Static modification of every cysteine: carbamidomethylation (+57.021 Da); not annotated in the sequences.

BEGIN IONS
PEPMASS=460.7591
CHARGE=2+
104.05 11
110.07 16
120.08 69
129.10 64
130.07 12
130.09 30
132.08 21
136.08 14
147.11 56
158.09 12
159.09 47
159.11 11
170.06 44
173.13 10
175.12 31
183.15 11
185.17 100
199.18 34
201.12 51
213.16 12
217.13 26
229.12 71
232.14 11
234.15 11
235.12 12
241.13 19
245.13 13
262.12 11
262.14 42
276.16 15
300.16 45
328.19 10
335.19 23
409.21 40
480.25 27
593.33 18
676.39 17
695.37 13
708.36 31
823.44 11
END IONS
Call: VIDLAFDK (prob. 0.99)
PTMs: none
Molecular formula: C43H69N9O13
Theoretical neutral mass: 919.5015 Da
Error: +2.3 ppm
Bonds covered: 6 of 7
Order not fixed by the main ion series: V1-I2
Fragment matches: 120.08: F immonium, 129.10: y1-H2O, 130.09: y1-NH3, 147.11: y1, 185.17: a2, 213.16: b2, 262.14: y2, 300.16: int DLA, 328.19: b3, 409.21: y3, 480.25: y4, 593.33: y5, 708.36: y6

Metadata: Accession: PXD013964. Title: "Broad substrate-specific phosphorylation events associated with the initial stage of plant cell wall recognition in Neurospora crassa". Sampled organism(s): Neurospora crassa. Sample details: strain: FGSC 2489; genotype: wild type; medium: Vogel's salts, pre-grown on 2% sucrose; treatment: D-xylose; dose: 2 mM; time: 2 minute. Digestion of the proteins employed trypsin. Data acquired on Q Exactive.